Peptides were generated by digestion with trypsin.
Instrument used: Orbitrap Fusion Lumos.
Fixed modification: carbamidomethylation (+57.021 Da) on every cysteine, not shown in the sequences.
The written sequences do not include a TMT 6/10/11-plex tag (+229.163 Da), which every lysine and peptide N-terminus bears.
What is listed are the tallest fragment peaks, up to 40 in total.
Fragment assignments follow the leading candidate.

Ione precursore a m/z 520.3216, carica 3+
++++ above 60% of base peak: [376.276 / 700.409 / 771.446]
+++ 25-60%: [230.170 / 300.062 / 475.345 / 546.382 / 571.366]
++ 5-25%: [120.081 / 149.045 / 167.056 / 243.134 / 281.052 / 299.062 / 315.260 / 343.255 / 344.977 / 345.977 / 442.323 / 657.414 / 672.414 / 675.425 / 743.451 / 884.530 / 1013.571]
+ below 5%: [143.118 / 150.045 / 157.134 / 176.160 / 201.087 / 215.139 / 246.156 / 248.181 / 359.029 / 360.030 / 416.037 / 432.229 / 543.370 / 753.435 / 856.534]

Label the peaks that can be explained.
376.276 [y(1) +K] | 475.345 [y(2) +V] | 546.382 [y(3) +A] | 675.425 [y(4) +E] | 343.255 [b(1) +I] | 442.323 [b(2) +V] | 571.366 [b(3) +E] | 700.409 [b(4) +E] | 771.446 [b(5) +A] | 884.530 [b(6) +L] | 1013.571 [b(7) +E] | 657.414 [y(4)-H2O] | 753.435 [b(5)-H2O] | 315.260 [a(1)] | 543.370 [a(3)] | 672.414 [a(4)] | 743.451 [a(5)] | 856.534 [a(6)] | 201.087 [int. EA] | 215.139 [int. LE-CO] | 243.134 [int. LE] | 230.170 [tag ion]

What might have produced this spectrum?
IVEEALEAVK
Confidence: 0.99

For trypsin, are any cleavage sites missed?
None were missed.

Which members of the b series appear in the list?
b1, b2, b3, b4, b5, b6 and b7.

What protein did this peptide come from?
Catenin alpha-2 (Ctnna2, Q61301), residues 155 to 164.

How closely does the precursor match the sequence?
The calculated m/z comes out at 520.3201, for an error of +3.0 ppm.